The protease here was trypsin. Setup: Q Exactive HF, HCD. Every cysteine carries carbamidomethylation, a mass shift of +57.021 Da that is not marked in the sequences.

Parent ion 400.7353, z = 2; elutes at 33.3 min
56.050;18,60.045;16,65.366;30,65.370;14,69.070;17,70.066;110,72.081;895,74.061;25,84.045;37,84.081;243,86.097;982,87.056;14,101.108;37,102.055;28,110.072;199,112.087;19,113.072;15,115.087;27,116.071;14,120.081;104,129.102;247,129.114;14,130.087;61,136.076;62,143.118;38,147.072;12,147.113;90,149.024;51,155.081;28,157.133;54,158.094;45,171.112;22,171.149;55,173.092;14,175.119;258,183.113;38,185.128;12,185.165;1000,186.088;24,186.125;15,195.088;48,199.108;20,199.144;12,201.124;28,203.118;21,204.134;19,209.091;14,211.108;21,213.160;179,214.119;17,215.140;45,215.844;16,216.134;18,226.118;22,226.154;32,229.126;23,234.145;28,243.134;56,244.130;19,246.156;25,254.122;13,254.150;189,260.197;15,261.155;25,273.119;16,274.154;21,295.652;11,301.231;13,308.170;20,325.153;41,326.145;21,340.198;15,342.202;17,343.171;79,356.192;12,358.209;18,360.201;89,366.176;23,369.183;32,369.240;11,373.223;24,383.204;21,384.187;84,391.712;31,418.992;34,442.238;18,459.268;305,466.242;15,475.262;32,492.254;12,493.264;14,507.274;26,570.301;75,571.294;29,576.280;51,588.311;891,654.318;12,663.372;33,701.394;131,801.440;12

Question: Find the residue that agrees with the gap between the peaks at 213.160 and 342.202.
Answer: A residue mass of 129.043, that of glutamate (E), matches the observed gap of 129.042.

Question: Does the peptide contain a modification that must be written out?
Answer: No, there is none to report.

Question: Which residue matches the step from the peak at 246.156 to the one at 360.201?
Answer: That is a gap of 114.045, so it matches asparagine (N) (residue mass 114.043).

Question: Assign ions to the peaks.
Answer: 175.119 is y1+, 246.156 is y2+, 360.201 is y3+, 459.268 is y4+, 588.311 is y5+, 701.394 is y6+, 213.160 is b2+, 342.202 is b3+, 158.094 is y1-NH3+, 343.171 is y3-NH3+, 442.238 is y4-NH3+, 570.301 is y5-H2O+, 185.165 is a2+, 186.088 is int(NA), 186.125 is int(VN-CO), 214.119 is int(VN), 215.140 is int(IE-CO), 243.134 is int(IE), 72.081 is imm V, 84.045 is imm E-H2O, 86.097 is imm L/I, 87.056 is imm N, 102.055 is imm E, 112.087 is imm R-NH3, 129.114 is imm R

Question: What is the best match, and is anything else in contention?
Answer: VIEVNAR [0.99]

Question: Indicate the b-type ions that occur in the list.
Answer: b2 and b3.

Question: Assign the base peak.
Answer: The peak at m/z 185.165 comes from a2+, that is, the first 2 residues (VI), charge 1+, minus CO.

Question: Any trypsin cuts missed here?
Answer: No, none.

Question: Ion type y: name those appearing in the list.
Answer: y1, y2, y3, y4, y5 and y6.